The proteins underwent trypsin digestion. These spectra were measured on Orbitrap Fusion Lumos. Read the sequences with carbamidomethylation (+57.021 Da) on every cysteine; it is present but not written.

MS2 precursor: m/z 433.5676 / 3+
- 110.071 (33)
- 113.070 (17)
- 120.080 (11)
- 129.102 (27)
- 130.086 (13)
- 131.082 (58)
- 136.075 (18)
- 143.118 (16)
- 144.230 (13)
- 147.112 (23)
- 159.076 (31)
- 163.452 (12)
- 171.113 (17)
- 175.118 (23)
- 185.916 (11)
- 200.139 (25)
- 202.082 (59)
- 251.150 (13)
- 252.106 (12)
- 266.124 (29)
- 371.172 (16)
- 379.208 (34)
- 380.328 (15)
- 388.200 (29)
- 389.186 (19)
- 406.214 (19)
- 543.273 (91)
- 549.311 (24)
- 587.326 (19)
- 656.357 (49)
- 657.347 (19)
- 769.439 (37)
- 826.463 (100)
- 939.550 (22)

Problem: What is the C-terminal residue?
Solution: Lysine [K].

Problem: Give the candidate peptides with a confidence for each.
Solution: ASSNLGIIHQMK - confident, 99%

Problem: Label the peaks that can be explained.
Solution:
826.46  y7
543.27  y4
202.08  internal-SN
131.08  a2
656.36  y5
769.44  y6
379.21  internal-IHQ
110.07  imm. H
159.08  b2
266.12  internal-HQ
388.20  y3-H2O
129.10  y1-H2O
147.11  y1
939.55  y8
406.21  y3
389.19  y3-NH3
171.11  internal-LG
143.12  internal-LG-CO
251.15  internal-IH
130.09  y1-NH3